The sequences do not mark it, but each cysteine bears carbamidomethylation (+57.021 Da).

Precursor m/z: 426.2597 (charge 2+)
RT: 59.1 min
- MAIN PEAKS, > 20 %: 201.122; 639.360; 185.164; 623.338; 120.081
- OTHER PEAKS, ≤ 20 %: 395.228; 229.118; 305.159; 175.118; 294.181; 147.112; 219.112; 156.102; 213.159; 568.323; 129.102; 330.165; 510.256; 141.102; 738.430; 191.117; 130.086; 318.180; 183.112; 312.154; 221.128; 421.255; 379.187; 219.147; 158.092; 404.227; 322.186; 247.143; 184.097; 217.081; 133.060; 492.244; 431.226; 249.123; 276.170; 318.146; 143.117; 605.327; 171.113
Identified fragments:
| m/z | ion |
|---|---|
| 639.360 | y5+ |
| 185.164 | a2+ |
| 120.081 | imm F |
| 305.159 | y2-NH3+ |
| 175.118 | y1+ |
| 213.159 | b2+ |
| 568.323 | y4+ |
| 738.430 | y6+ |
| 318.180 | internal VAF |
| 421.255 | y3+ |
| 158.092 | y1-NH3+ |
| 404.227 | y3-NH3+ |
| 322.186 | y2+ |
Candidate: LVAFVFR
Reliability: very high
Chemical formula: C43H66N10O8; Backbone bonds with an ion: 6 of 6; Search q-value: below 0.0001; Neutral mass: 850.505 Da

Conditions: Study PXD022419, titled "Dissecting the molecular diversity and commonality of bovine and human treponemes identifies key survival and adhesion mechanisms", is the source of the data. Conditions of this sample: material: cell pellet. The protein sample was treated with trypsin for digestion. Instrument of acquisition: Q Exactive.